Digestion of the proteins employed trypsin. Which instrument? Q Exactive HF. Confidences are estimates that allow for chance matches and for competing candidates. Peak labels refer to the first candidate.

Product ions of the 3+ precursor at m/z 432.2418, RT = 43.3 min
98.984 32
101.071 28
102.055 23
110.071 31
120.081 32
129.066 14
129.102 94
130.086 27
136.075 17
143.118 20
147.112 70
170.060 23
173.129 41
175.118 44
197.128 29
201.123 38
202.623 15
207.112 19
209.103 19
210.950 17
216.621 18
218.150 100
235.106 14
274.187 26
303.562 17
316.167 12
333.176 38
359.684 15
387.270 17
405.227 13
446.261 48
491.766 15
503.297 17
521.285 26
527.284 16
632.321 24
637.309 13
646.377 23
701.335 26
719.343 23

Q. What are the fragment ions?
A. 147.112 is y1+ +K | 218.150 is y2+ +A | 333.176 is y3+ +D | 446.261 is y4+ +L | 646.377 is y6+ +SI | 491.766 is y9++ +HAQ | 527.284 is y10++ +A | 521.285 is b5+ | 129.102 is y1-H2O+ | 130.086 is y1-NH3+ | 201.123 is y2-NH3+ | 216.621 is b4-H2O++ | 632.321 is b6-NH3+ | 316.167 is b6-H2O++ | 719.343 is b7-NH3+ | 359.684 is b7-H2O++ | 101.071 is a1+ | 209.103 is int. AH | 110.071 is immonium H

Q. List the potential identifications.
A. {"QLAHAQSILDAK": "firm, 99%"}

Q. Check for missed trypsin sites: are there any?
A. No, none.

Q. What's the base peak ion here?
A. m/z 218.150: y2+, the last 2 residues (AK), charge 1+.